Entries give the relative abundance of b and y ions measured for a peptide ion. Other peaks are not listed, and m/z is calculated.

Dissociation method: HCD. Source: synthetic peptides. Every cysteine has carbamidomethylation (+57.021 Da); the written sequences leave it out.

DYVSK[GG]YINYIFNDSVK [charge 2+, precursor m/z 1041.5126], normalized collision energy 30
(279.098,82) <b2>
(333.213,13) <y3>
(378.166,29) <b3>
(448.240,14) <y4>
(562.283,21) <y5>
(707.336,13) <b5>
(709.352,64) <y6>
(809.417,21) <y12(2+)>
(822.436,27) <y7>
(852.933,28) <y13(2+)>
(985.499,32) <y8>
(1099.542,100) <y9>
(1212.626,58) <y10>
(1373.674,14) <b10>
(1375.689,93) <y11>
(1704.859,21) <y13>

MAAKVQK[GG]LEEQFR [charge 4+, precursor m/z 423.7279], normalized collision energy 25
(161.597,1) <y2(2+)>
(175.119,17) <y1>
(203.085,19) <b2>
(225.627,3) <y3(2+)>
(274.122,2) <b3>
(290.148,2) <y4(2+)>
(322.187,61) <y2>
(371.874,3) <b9(3+)>
(402.217,3) <b4>
(411.211,4) <y6(2+)>
(414.889,2) <b10(3+)>
(436.245,3) <b7(2+)>
(450.246,60) <y3>
(473.597,4) <y10(3+)>
(497.276,24) <y11(3+)>
(501.285,3) <b5>
(520.955,100) <y12(3+)>
(532.280,25) <y7(2+)>
(557.308,3) <b9(2+)>
(579.289,94) <y4>
(596.309,7) <y8(2+)>
(629.344,4) <b6>
(645.844,15) <y9(2+)>
(708.331,84) <y5>
(709.891,40) <y10(2+)>
(745.410,17) <y11(2+)>
(821.415,27) <y6>
(984.566,1) <b8>
(1063.553,2) <y7>

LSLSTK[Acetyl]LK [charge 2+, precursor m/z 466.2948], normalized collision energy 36
(147.113,8) <y1>
(201.123,50) <b2>
(260.197,23) <y2>
(430.302,36) <y3>
(531.350,39) <y4>
(618.382,100) <y5>
(672.393,1) <b6>
(731.466,53) <y6>
(818.498,71) <y7>

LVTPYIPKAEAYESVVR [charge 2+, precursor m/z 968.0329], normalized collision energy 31
(175.119,4) <y1>
(213.160,11) <b2>
(314.207,6) <b3>
(460.288,4) <y4>
(574.324,3) <b5>
(576.306,2) <y10(2+)>
(624.833,12) <y11(2+)>
(681.375,4) <y12(2+)>
(687.408,3) <b6>
(752.394,2) <y6>
(811.433,16) <y14(2+)>
(823.431,5) <y7>
(861.957,8) <y15(2+)>
(952.473,4) <y8>
(1023.511,8) <y9>
(1151.605,3) <y10>
(1248.658,100) <y11>
(1361.742,6) <y12>
(1524.806,4) <y13>
(1621.858,14) <y14>
(1722.906,2) <y15>

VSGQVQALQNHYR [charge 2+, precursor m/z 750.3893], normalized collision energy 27
(175.119,15) <y1>
(187.108,14) <b2>
(244.129,2) <b3>
(338.182,25) <y2>
(372.188,62) <b4>
(471.256,25) <b5>
(475.241,17) <y3>
(515.265,7) <y8(2+)>
(564.799,19) <y9(2+)>
(589.284,32) <y4>
(599.315,10) <b6>
(628.828,11) <y10(2+)>
(657.339,60) <y11(2+)>
(670.352,12) <b7>
(700.855,48) <y12(2+)>
(717.343,47) <y5>
(783.436,9) <b8>
(830.427,47) <y6>
(901.464,71) <y7>
(911.495,4) <b9>
(1025.537,1) <b10>
(1029.522,100) <y8>
(1128.591,43) <y9>
(1162.596,9) <b11>
(1256.649,2) <y10>
(1313.671,5) <y11>
(1325.660,5) <b12>

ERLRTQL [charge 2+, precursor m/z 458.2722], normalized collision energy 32
(132.102,22) <y1>
(278.172,22) <b4(2+)>
(286.151,22) <b2>
(328.696,22) <b5(2+)>
(392.725,67) <b6(2+)>
(393.751,100) <y6(2+)>
(517.309,22) <y4>
(630.393,56) <y5>
(656.384,11) <b5>

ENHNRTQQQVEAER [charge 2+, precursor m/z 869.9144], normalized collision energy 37
(175.119,100) <y1>
(375.199,58) <y3>
(381.152,25) <b3>
(504.241,14) <y4>
(568.763,13) <b9(2+)>
(603.310,7) <y5>
(618.297,13) <b10(2+)>
(682.819,16) <b11(2+)>
(731.368,13) <y6>
(805.393,57) <y13(2+)>
(859.427,12) <y7>
(880.402,8) <b7>
(987.485,12) <y8>
(1088.533,34) <y9>